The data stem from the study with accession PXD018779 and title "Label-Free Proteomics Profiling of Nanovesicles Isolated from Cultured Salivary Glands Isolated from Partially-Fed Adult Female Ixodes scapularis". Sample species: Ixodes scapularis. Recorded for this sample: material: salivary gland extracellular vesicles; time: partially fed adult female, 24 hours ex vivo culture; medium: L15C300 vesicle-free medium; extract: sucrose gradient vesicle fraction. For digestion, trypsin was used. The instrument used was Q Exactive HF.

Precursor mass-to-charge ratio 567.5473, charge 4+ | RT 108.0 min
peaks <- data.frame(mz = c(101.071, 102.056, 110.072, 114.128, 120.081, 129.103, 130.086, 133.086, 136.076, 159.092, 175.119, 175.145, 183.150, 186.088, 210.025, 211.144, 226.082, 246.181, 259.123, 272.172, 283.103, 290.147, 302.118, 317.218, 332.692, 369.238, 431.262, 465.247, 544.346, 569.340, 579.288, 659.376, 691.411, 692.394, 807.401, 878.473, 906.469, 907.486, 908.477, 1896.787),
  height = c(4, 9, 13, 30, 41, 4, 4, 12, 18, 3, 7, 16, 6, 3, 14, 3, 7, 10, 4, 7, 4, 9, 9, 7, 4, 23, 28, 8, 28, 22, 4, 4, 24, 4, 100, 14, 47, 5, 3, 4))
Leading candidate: (+28.03)-LGEHNIDVLEGNEQFINAAK(+28.03)
P(correct): 90%
PTMs: dimethylation on the N-terminus and dimethylation on K20
Mass error: +0.3 ppm
Intensity explained: 70%
Bonds covered: 10 of 19
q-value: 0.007
Protein: Trypsin (P00761)
Species: Sus scrofa
Precursor neutral mass: 2266.160 Da
Ions assigned:
101.071,Imm-Q
102.056,Imm-E
110.072,Imm-H
114.128,a1+
120.081,Imm-F
175.145,y1+
186.088,internal-NA
246.181,y2+
290.147,b5++
317.218,y3+
431.262,y4+
465.247,b4+
544.346,y5+
579.288,b5+
691.411,y6+
807.401,b7+
878.473,a8+
906.469,b8+